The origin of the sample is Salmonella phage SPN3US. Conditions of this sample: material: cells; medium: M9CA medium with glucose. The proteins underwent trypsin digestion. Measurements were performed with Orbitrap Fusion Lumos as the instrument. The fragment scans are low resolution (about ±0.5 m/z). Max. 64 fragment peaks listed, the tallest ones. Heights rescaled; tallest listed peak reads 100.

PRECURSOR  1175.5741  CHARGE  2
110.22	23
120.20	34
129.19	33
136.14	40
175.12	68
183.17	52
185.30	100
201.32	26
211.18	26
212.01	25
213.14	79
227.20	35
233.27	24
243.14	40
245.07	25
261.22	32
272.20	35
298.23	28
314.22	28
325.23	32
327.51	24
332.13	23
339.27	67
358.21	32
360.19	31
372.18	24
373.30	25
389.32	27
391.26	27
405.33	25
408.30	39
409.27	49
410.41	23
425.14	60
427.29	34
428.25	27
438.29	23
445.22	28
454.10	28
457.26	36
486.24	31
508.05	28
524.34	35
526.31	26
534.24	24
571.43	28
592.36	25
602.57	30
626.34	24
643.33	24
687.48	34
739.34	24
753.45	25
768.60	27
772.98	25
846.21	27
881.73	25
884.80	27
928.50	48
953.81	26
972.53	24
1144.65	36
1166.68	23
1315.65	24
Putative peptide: (+26)-SVFPIQSYSGNSELQYVSYR (prob. 90%)
Calculated mass: 2349.1277 Da
Matched intensity: 27%
Precursor neutral mass: 2349.134 Da
Stretches of unproven order: S1-V2, I5-S9, G10-N11, S12-E13, L14-Q15, S18-Y19
Interpreted peaks: y1 = 175.12 | y3 = 425.14 | y4 = 524.34 | y5 = 687.48 | y7 = 928.50 | y9 = 1144.65 | y11 = 1315.65 | b2 = 213.14 | b3 = 360.19 | b4 = 457.26 | a3 = 332.13 | precursor-18^2 = 1166.68 | imm. F = 120.20 | imm. Y = 136.14